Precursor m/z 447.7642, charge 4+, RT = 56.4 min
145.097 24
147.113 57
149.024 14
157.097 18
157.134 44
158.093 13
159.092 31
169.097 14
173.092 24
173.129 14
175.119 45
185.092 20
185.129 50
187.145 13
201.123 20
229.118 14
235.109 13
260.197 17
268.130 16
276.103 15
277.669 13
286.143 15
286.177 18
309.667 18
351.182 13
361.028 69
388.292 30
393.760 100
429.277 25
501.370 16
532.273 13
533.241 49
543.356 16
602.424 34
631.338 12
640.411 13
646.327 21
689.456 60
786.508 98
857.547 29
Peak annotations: 147.113 (y1 +K); 260.197 (y2 +I); 388.292 (y3 +K); 602.424 (y5 +TI); 689.456 (y6 +S); 786.508 (y7 +P); 393.760 (y7++); 857.547 (y8 +A); 429.277 (y8++); 276.103 (b2 +M(+15.99)Q); 533.241 (b4 +KE); 646.327 (b5 +I); 145.097 (int(TA-CO)); 157.097 (int(PS-CO)); 157.134 (int(AL-CO)); 169.097 (int(AP)); 173.092 (int(TA)); 185.092 (int(PS)); 185.129 (int(AL)); 268.130 (int(PST-H2O)); 286.143 (int(PST)); 286.177 (int(ITA))
Best candidate: M(+15.99)QKEITALAPSTIKIK
Conf.: 50%
Close rivals: M(+15.99)QKEITALAPSTLKIK, probability 50%
Precursor neutral mass: 1787.028 Da

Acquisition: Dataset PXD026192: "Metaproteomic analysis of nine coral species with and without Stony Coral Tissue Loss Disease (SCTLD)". Enzyme used for proteolysis: trypsin. Instrument: Orbitrap Fusion Lumos.